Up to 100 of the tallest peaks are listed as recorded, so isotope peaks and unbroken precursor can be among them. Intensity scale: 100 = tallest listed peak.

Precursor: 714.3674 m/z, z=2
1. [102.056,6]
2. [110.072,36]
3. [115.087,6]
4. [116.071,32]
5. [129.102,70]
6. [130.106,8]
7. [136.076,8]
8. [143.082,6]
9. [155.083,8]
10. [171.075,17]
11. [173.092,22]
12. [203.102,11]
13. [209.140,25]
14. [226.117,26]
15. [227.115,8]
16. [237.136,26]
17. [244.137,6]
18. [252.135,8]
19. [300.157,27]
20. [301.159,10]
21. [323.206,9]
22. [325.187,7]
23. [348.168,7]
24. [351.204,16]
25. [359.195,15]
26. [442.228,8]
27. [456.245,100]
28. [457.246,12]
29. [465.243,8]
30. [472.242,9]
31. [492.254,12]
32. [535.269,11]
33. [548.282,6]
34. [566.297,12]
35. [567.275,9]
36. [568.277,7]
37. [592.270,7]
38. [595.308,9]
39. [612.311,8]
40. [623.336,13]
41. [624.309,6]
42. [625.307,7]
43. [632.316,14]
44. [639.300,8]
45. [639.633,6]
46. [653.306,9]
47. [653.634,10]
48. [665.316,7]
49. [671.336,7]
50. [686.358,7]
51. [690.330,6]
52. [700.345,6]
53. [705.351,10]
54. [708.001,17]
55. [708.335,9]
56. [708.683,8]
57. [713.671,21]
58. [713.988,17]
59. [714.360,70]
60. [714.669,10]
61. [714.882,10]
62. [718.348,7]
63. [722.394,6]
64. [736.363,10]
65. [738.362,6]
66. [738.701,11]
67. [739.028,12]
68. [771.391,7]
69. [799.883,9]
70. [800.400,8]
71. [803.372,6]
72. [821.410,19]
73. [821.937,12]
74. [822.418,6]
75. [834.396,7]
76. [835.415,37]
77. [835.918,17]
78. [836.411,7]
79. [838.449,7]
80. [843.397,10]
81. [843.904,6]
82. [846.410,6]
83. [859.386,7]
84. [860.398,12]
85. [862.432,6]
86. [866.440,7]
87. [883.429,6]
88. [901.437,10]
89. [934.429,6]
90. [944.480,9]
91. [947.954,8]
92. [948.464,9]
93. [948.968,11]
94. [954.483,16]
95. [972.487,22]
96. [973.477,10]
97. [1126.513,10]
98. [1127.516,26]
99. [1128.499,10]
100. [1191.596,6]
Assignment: HVEVTPHTAPPGVS, probability 0.99
Molecular formula: C63H98N18O20; Explained intensity: 34%; Cleavages seen: 8 of 13; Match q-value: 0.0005; From protein: Lipopolysaccharide-responsive and beige-like anchor protein (LRBA, P50851); Taxon: Homo sapiens; Precursor neutral mass: 1426.720 Da; Order not fixed by the main ion series: H1-V2, E3-V4, P6-H7, P11-G12, V13-S14
Peak assignments:
- E immonium, 102.056
- H immonium, 110.072
- a2, 209.140
- b2, 237.136
- internal PPG, 252.135
- b3-H2O, 348.168
- internal PPGV, 351.204
- y4, 359.195
- b8-H2O 2+, 442.228
- y5, 456.245
- y5 M+1, 457.246
- b4, 465.243
- b10 2+, 535.269
- b5-H2O, 548.282
- b5, 566.297
- b12 2+, 612.311
- precursor-H2O 2+, 705.351
- precursor 2+, 714.360
- b7, 800.400
- y9, 862.432
- b8-H2O, 883.429
- b8, 901.437
- b9-H2O, 954.483
- b9, 972.487
- y12, 1191.596

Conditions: Taxon: Homo sapiens. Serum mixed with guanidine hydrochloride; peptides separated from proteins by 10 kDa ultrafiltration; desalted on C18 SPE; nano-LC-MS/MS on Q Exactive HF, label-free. Sample details: material: blood serum; clinical group: healthy; extract: endogenous peptides (below 10 kDa ultrafiltrate, C18 desalted). The peptides were not produced by a protease digestion step. Measurements were performed with Q Exactive HF as the instrument.